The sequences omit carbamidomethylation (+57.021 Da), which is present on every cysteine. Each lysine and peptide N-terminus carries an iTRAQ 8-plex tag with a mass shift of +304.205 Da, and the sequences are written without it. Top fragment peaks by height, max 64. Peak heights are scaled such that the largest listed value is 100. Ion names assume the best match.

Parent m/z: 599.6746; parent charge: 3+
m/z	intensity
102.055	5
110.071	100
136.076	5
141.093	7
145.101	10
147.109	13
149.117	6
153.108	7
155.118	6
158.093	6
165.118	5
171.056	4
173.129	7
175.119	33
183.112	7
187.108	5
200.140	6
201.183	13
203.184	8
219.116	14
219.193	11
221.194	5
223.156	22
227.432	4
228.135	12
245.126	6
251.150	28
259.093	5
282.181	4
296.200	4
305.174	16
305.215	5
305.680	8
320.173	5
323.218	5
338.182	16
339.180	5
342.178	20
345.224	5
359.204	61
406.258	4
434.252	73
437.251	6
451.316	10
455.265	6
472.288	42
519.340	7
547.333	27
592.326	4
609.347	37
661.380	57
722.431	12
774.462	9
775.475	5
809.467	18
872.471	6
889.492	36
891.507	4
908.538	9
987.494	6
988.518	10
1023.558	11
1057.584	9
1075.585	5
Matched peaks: 175.12 [y1]; 359.20 [y3]; 472.29 [y4]; 609.35 [y5]; 305.17 [y5++]; 722.43 [y6]; 809.47 [y7]; 908.54 [y8]; 1023.56 [y9]; 434.25 [b1]; 547.33 [b2]; 661.38 [b3]; 774.46 [b4]; 889.49 [b5]; 1075.59 [b7]; 158.09 [y1-NH3]; 245.13 [y2-NH3]; 342.18 [y3-NH3]; 455.27 [y4-NH3]; 228.14 [y4-NH3++]; 592.33 [y5-NH3]; 891.51 [y8-NH3]; 872.47 [b5-NH3]; 1057.58 [b7-H2O]; 406.26 [a1]; 519.34 [a2]; 187.11 [internal VS]; 223.16 [internal IH-CO]; 251.15 [internal IH]; 320.17 [internal SIH-H2O]; 338.18 [internal SIH]; 437.25 [internal VSIH]; 102.06 [Imm-E]; 110.07 [Imm-H]; 305.22 [whole tag]
Call: ELNLDVSIHLPSR
Match confidence: 99%
Molecular formula: C72[13C]7H133N22[15N]O24
Monoisotopic mass: 1796.0099 Da
Precursor mass error: -4.4 ppm
Bonds covered: 11 of 12
Residues whose order the peaks leave open: P11-S12

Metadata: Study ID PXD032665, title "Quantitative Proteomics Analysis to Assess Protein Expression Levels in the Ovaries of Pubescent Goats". Origin (species): Capra hircus. The study compares ovarian protein abundance between prepubertal and pubertal goats of an indigenous breed to find proteins linked to puberty onset. Left ovaries from three prepubertal and three pubertal goats were labelled with iTRAQ, pooled and analysed together by LC-MS/MS. The sample: strain: Anhui white goat; material: ovary; itraq mix: prepubertal and pubertal ovaries. Digestion: trypsin. MS/MS acquired on Q Exactive HF.